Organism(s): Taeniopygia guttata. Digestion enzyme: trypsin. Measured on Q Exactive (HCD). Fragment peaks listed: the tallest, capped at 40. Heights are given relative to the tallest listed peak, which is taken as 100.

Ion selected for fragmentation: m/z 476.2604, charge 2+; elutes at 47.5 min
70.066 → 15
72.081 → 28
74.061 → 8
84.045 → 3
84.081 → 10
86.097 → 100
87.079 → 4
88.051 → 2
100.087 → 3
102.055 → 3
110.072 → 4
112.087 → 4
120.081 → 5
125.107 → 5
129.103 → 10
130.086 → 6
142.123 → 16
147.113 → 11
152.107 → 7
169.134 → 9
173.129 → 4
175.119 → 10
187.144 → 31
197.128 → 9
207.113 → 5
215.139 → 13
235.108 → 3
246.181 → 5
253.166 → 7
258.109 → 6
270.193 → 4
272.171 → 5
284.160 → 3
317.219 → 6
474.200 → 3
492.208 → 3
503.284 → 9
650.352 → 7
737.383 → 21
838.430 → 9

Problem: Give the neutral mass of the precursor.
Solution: Taking the proton mass 1.00728 off the m/z and then multiplying by 2 gives 950.506 Da.

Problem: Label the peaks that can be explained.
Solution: y_1 +K at 147.11, y_2 +V at 246.18, y_3 +A at 317.22, y_5 +GE at 503.28, y_6 +F at 650.35, y_7 +S at 737.38, y_8 +T at 838.43, b_2 +LT at 215.14, y_1-H2O at 129.10, y_1-NH3 at 130.09, b_2-H2O at 197.13, b_3-H2O at 284.16, a_2 at 187.14, internal SF-CO at 207.11, internal SF at 235.11, internal GEA at 258.11, immonium V at 72.08, immonium T at 74.06, immonium E-H2O at 84.05, immonium K-NH3 at 84.08, immonium L/I at 86.10, immonium E at 102.06, immonium F at 120.08

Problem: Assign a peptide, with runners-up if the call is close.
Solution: LTSFGEAVK, probability 99%

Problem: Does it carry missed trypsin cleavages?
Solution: None were missed.

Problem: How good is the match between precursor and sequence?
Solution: A theoretical m/z of 476.2609 puts the error at -1.1 ppm.

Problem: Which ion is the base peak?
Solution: m/z 86.097 corresponds to immonium L/I, i.e. the immonium ion of leucine or isoleucine.

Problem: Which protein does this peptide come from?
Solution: Hemoglobin subunit beta (LOC100222646, A0A674HT86), residues 228 to 236; it is shared, with other genes numbering 2.